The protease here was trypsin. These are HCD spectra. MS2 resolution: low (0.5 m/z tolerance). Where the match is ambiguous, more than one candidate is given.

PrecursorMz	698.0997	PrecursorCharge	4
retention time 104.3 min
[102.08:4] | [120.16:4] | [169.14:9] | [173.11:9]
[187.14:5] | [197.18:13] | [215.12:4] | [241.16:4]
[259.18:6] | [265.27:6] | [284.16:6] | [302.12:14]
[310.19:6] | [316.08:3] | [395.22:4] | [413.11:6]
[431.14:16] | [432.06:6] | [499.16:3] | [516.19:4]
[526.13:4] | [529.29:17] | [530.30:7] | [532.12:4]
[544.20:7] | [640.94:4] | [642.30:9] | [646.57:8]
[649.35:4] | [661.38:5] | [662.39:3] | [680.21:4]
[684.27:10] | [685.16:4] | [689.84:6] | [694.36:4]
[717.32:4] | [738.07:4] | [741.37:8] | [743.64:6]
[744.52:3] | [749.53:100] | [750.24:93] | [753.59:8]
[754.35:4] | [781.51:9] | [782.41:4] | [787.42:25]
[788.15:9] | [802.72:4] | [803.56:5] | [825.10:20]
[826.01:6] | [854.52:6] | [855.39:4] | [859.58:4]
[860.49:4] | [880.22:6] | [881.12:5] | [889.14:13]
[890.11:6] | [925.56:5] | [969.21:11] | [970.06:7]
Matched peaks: 529.29 y(5)+, 642.30 y(6)+, 741.37 y(7)+, 854.52 y(8)+, 925.56 y(9)+, 694.36 y(13)++, 738.07 y(14)++, 781.51 y(15)++, 825.10 y(16)++, 889.14 y(17)++, 969.21 y(18)++, 749.53 y(21)+++, 173.11 b(2)+, 302.12 b(3)+, 431.14 b(4)+, 544.20 b(5)+, 284.16 b(3)-H2O+, 413.11 b(4)-H2O+, 432.06 b(4)+ iso1, 530.30 y(5)+ iso1
Sequences that fit: {"DGEELPVIC[+57.0215]QSSSGHMHALVLPGVTR": 0.99}
Precursor mass error: +2.2 ppm; Cleavages seen: 15 of 25